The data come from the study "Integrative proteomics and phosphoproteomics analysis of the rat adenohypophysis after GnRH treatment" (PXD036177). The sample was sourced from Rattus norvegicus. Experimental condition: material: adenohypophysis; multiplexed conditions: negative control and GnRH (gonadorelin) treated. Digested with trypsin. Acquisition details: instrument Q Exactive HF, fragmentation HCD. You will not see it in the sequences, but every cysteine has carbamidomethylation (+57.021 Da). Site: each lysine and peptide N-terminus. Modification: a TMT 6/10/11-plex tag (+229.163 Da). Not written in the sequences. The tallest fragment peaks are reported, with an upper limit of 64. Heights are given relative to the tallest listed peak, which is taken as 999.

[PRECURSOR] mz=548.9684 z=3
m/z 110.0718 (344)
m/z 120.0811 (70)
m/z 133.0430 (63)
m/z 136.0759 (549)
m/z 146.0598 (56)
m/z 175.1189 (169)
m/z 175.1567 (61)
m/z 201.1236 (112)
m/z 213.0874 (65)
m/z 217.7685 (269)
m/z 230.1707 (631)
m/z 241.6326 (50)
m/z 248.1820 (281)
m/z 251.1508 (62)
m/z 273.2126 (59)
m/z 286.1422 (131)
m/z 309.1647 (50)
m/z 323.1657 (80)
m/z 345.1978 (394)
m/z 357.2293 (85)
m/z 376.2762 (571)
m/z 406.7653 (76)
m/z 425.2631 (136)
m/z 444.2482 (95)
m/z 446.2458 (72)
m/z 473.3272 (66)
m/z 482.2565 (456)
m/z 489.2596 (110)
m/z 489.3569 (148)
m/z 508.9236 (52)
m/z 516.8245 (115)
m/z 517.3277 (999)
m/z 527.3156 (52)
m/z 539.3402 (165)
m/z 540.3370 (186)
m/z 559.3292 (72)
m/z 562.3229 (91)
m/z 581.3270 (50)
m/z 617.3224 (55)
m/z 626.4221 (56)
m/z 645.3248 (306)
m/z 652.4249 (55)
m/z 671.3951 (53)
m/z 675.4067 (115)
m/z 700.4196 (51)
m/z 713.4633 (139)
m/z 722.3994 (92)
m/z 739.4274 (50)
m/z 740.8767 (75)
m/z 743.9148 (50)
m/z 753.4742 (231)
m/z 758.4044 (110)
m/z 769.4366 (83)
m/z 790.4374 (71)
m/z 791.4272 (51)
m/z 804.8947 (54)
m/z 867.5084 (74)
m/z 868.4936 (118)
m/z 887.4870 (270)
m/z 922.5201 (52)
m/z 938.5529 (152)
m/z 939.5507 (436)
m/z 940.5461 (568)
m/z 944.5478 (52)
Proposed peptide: DHYLPDLHHIR
Estimated probability: 99%
PTMs: only the fixed ones
Elemental formula: C72[13C]4H114N21[15N]O19
Calculated mass: 1643.8735 Da
Precursor mass error: +6.0 ppm
Intensity explained: 37%
Bond coverage: 9 of 10
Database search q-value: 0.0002
Observed mass: 1643.883 Da
Ion assignments:
m/z 110.0718 (344) = immonium H
m/z 120.0811 (70) = none
m/z 133.0430 (63) = none
m/z 136.0759 (549) = immonium Y
m/z 146.0598 (56) = none
m/z 175.1189 (169) = y1
m/z 175.1567 (61) = none
m/z 201.1236 (112) = none
m/z 213.0874 (65) = none
m/z 217.7685 (269) = none
m/z 230.1707 (631) = whole tag
m/z 241.6326 (50) = b2(2+)
m/z 248.1820 (281) = none
m/z 251.1508 (62) = none
m/z 273.2126 (59) = none
m/z 286.1422 (131) = none
m/z 309.1647 (50) = none
m/z 323.1657 (80) = b3(2+)
m/z 345.1978 (394) = b1
m/z 357.2293 (85) = none
m/z 376.2762 (571) = none
m/z 406.7653 (76) = none
m/z 425.2631 (136) = y3
m/z 444.2482 (95) = y7(2+)
m/z 446.2458 (72) = none
m/z 473.3272 (66) = none
m/z 482.2565 (456) = b2
m/z 489.2596 (110) = none
m/z 489.3569 (148) = none
m/z 508.9236 (52) = none
m/z 516.8245 (115) = none
m/z 517.3277 (999) = none
m/z 527.3156 (52) = none
m/z 539.3402 (165) = none
m/z 540.3370 (186) = none
m/z 559.3292 (72) = none
m/z 562.3229 (91) = y4
m/z 581.3270 (50) = none
m/z 617.3224 (55) = a3
m/z 626.4221 (56) = none
m/z 645.3248 (306) = b3
m/z 652.4249 (55) = none
m/z 671.3951 (53) = none
m/z 675.4067 (115) = y5
m/z 700.4196 (51) = none
m/z 713.4633 (139) = none
m/z 722.3994 (92) = none
m/z 739.4274 (50) = none
m/z 740.8767 (75) = none
m/z 743.9148 (50) = none
m/z 753.4742 (231) = none
m/z 758.4044 (110) = b4
m/z 769.4366 (83) = none
m/z 790.4374 (71) = y6
m/z 791.4272 (51) = none
m/z 804.8947 (54) = none
m/z 867.5084 (74) = none
m/z 868.4936 (118) = none
m/z 887.4870 (270) = y7
m/z 922.5201 (52) = none
m/z 938.5529 (152) = none
m/z 939.5507 (436) = none
m/z 940.5461 (568) = none
m/z 944.5478 (52) = none